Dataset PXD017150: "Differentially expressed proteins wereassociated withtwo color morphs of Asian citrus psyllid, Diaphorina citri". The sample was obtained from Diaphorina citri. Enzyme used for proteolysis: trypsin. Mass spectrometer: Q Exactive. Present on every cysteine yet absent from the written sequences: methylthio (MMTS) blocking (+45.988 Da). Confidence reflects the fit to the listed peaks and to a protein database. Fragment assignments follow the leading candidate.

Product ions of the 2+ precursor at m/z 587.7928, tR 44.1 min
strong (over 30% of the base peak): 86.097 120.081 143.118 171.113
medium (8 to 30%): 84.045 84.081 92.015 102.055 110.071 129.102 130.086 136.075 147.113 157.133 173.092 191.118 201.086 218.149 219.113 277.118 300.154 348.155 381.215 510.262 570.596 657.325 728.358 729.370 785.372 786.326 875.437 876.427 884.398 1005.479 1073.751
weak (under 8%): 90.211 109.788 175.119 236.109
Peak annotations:
y1	147.113
y2	218.149
y3	381.215
y4	510.262
y5	657.325
y6	728.358
y7	875.437
b2	171.113
b3	300.154
y1-H2O	129.102
y1-NH3	130.086
a2	143.118
internal AE-CO	173.092
internal FA-CO	191.118
internal AE	201.086
internal FA	219.113
internal EF	277.118
internal AEF	348.155
imm. E-H2O	84.045
imm. K-NH3	84.081
imm. E	102.055
imm. F	120.081
imm. Y	136.075
First choice: VAEFAFEYAK [confident]
Modifications: none; Molecular formula: C57H79N11O16; Theoretical neutral mass: 1173.5706 Da; Error: +0.4 ppm; Protein match: Isocitrate dehydrogenase [NAD] subunit, mitochondrial (LOC103515694, A0A1S3DCF1); Protein positions: 127-136; Species: Diaphorina citri; Measured neutral mass: 1173.571 Da